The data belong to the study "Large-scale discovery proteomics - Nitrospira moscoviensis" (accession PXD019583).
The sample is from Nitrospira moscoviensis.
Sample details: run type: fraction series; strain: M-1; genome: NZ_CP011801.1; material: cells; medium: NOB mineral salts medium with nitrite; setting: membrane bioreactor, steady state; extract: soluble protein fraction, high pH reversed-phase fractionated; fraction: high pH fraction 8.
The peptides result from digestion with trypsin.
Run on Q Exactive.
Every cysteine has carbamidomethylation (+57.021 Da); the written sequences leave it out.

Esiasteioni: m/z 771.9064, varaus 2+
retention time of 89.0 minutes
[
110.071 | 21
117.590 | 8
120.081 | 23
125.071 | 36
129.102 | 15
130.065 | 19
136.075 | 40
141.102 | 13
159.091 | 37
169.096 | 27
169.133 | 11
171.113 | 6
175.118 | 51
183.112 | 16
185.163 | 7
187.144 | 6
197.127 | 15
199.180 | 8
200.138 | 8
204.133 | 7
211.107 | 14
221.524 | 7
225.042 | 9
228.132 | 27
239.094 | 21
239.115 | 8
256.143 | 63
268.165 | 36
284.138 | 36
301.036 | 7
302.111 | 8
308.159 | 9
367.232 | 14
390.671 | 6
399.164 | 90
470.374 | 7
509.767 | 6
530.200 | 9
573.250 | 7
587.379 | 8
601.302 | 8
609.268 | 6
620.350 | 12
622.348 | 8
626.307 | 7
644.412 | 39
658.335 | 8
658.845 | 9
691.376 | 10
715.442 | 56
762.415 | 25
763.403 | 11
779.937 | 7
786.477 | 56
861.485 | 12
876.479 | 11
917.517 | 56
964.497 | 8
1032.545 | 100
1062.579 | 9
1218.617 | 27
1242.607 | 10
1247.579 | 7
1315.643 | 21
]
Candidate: LNPWDMAAGTVLVR
Match confidence: 0.99
Theoretical neutral mass: 1541.8024 Da; Error: -2.7 ppm; Intensity explained: 57%; Cleavages seen: 9 of 13; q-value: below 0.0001; Protein: Inositol-1-monophosphatase (NITMOv2_0041, A0A0K2G6C9); Residues: 268-281; Organism: Nitrospira moscoviensis; Observed mass: 1541.798 Da; Residues the ladder does not order: L1-N2, T10-V13
Assignments: {"immonium W": 159.091, "y1": 175.118, "a2": 200.138, "b2-17": 211.107, "b2": 228.132, "PW-28 internal": 256.143, "PW internal": 284.138, "WD internal": 302.111, "b3-17": 308.159, "PWD internal": 399.164, "PWDM internal": 530.200, "y5": 587.379, "y11-17(2+)": 601.302, "b5-17": 609.268, "y6": 644.412, "y12(2+)": 658.335, "y7": 715.442, "precursor-17(2+)": 763.403, "y8": 786.477, "y9": 917.517, "y10": 1032.545, "y11": 1218.617}